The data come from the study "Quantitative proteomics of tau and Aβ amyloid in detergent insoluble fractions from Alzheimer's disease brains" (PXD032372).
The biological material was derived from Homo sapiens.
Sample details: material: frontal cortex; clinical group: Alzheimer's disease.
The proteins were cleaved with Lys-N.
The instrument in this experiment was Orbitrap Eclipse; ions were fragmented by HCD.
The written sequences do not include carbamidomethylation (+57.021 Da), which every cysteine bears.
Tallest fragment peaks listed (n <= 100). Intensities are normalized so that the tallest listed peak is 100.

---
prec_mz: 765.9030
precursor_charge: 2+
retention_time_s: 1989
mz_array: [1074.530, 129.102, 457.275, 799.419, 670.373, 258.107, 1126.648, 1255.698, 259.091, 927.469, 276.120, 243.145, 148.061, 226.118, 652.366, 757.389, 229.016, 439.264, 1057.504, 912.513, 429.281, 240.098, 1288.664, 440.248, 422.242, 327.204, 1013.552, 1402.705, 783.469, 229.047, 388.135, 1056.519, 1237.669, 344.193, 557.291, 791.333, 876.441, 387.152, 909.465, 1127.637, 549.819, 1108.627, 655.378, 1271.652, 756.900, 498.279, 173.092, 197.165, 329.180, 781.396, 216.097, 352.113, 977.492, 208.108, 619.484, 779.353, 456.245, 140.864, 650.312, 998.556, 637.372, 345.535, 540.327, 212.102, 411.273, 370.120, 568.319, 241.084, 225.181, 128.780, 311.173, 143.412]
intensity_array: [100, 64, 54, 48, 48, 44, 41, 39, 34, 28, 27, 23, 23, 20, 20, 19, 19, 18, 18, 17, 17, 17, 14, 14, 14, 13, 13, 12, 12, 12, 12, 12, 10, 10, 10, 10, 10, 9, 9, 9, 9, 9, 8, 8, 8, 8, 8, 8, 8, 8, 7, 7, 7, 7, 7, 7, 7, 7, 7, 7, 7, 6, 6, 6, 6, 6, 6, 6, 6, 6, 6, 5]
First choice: KNTLPTKETIEQE [99%]
Mods: none
Chemical formula: C65H111N17O25
Calculated monoisotopic mass: 1529.7937 Da
Mass error: -1.5 ppm
Cleavages seen: 12 of 12
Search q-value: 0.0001
Protein match: Thymosin beta-10 (TMSB10, P63313)
Protein's organism: Homo sapiens
Precursor neutral mass: 1529.791 Da
Order taken from the database: none
Ions assigned: y1 +E 148.06; y2 +Q 276.12; y7 876.44; y8 +T 977.49; y9 +P 1074.53; y11 +TL 1288.66; y12 +N 1402.71; b2 +KN 243.15; b3 +T 344.19; b4 +L 457.28; b6 +PT 655.38; b7 +K 783.47; b8 +E 912.51; b9 +T 1013.55; b10 +I 1126.65; b11 +E 1255.70; y2-H2O 258.11; y2-NH3 259.09; y3-H2O 387.15; y3-NH3 388.14; y9-H2O 1056.52; y9-NH3 1057.50; y11-NH3 1271.65; b2-NH3 226.12; b4-H2O 439.26; b4-NH3 440.25; b6-H2O 637.37; b9-H2O 2+ 498.28; b10-H2O 1108.63; b11-H2O 1237.67; a4 429.28; prec-H2O 2+ 756.90; prec-NH3 2+ 757.39; internal NT 216.10; internal NTL-H2O 311.17; internal PTK 327.20; internal NTL 329.18; internal PTKE 456.25; internal PTKET 557.29; internal PTKETI 670.37